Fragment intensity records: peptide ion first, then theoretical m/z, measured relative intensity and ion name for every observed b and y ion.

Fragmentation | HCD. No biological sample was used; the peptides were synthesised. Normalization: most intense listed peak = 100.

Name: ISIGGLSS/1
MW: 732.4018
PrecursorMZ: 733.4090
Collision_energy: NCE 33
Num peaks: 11
193.082 57 y2+
201.123 66 b2+
306.166 9 y3+
363.187 4 y4+
371.229 13 b4+
420.209 25 y5+
428.250 100 b5+
533.293 31 y6+
541.334 15 b6+
620.325 10 y7+
628.366 7 b7+

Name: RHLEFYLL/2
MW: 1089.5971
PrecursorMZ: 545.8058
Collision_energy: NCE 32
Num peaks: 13
132.102 13 y1+
245.186 18 y2+
268.651 9 b4++
294.167 4 b2+
342.185 20 b5++
407.251 5 b3+
423.716 7 b6++
480.259 2 b7++
536.294 29 b4+
683.362 81 b5+
684.360 18 y5+
846.426 100 b6+
959.510 20 b7+

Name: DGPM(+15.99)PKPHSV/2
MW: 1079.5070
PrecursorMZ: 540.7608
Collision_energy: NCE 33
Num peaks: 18
118.086 4 y1+
173.056 5 b2+
205.118 50 y2+
270.108 54 b3+
342.177 11 y3+
406.210 3 y7++
417.144 24 b4+
438.705 16 b8++
439.230 62 y4+
454.737 40 y8++
482.221 21 b9++
483.247 56 y9++
567.325 7 y5+
642.292 2 b6+
664.378 100 y6+
811.413 10 y7+
876.403 16 b8+
908.466 3 y8+

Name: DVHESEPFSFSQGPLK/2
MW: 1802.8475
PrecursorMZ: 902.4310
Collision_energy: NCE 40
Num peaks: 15
147.113 24 y1+
260.197 9 y2+
352.162 100 b3+
357.250 26 y3+
414.271 57 y4+
481.204 38 b4+
542.330 9 y5+
568.236 14 b5+
629.362 25 y6+
697.279 12 b6+
776.430 9 y7+
863.462 11 y8+
941.400 2 b8+
1107.583 23 y10+
1323.658 3 y12+

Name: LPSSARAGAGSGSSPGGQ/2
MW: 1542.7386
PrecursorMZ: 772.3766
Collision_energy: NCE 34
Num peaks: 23
147.076 11 y1+
204.098 13 y2+
211.144 4 b2+
261.119 11 y3+
298.176 2 b3+
358.172 100 y4+
445.204 11 y5+
612.346 4 b6+
683.383 2 b7+
715.835 4 y17++
740.405 2 b8+
811.442 3 b9+
868.464 2 b10+
955.496 3 b11+
1012.517 4 b12+
1088.508 2 y13+
1099.549 7 b13+
1186.581 30 b14+
1246.577 3 y15+
1333.609 7 y16+
1340.655 2 b16+
1397.677 4 b17+
1430.662 2 y17+

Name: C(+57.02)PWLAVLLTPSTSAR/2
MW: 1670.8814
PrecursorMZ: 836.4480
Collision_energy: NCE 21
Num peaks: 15
444.170 15 b3+
557.254 38 b4+
618.321 85 y6+
628.291 39 b5+
707.906 12 y13++
719.368 100 y7+
727.360 51 b6+
832.452 73 y8+
840.444 57 b7+
945.536 71 y9+
953.528 59 b8+
1044.605 47 y10+
1054.575 39 b9+
1115.642 52 y11+
1228.726 11 y12+